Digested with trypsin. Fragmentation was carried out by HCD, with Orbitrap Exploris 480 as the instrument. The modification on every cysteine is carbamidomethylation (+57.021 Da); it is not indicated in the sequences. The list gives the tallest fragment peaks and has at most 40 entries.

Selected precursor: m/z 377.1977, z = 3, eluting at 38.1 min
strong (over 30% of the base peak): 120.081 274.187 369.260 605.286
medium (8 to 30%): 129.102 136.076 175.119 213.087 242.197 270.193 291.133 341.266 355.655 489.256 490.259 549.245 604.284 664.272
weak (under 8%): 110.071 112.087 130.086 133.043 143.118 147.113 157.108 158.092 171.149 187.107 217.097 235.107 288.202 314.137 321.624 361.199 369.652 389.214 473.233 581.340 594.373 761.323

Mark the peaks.
112.087 → immonium R-NH3
133.043 → immonium C(cam)
157.108 → y1-H2O
158.092 → y1-NH3
175.119 → y1
242.197 → a2
270.193 → b2
274.187 → y2
341.266 → a3
369.260 → b3
389.214 → y3
549.245 → y4
581.340 → b5
664.272 → y5
761.323 → y6

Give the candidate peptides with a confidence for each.
RLVPDCDVR - 99%

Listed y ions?
y1, y2, y3, y4, y5 and y6.

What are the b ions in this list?
b2, b3 and b5.

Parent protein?
Hexokinase-2 (HK2, A0A3Q1LZ02), residues 433 to 441; the same sequence is also encoded elsewhere (other genes: 1).

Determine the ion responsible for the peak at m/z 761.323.
Identity of m/z 761.323: y6 - the last 6 residues (PDCDVR), charge 1+.